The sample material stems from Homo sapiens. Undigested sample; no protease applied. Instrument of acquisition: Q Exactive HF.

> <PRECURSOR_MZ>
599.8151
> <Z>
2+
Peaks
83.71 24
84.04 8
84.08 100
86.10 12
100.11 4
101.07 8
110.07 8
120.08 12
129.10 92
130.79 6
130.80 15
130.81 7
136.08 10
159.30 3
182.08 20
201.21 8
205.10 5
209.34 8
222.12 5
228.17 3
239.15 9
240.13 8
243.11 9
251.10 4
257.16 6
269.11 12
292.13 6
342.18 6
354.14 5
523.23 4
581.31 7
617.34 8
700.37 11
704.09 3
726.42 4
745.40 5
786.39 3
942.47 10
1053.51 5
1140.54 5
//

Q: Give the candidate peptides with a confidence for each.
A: KQNQVKFGSY [confident]

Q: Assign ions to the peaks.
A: 84.04 [imm(Q-NH3)], 84.08 [imm(K-NH3)], 101.07 [imm(Q)], 120.08 [imm(F)], 136.08 [imm(Y)], 182.08 [y1], 239.15 [b2-H2O], 240.13 [b2-NH3], 251.10 [y2-H2O], 257.16 [b2], 269.11 [y2], 292.13 [internal-FGS], 342.18 [y6-NH3 2+], 581.31 [b5-NH3], 700.37 [y6], 726.42 [b6], 942.47 [y8], 1053.51 [y9-NH3]

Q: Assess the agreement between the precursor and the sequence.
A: m/z calculated: 599.8144. Resulting error: +1.2 ppm.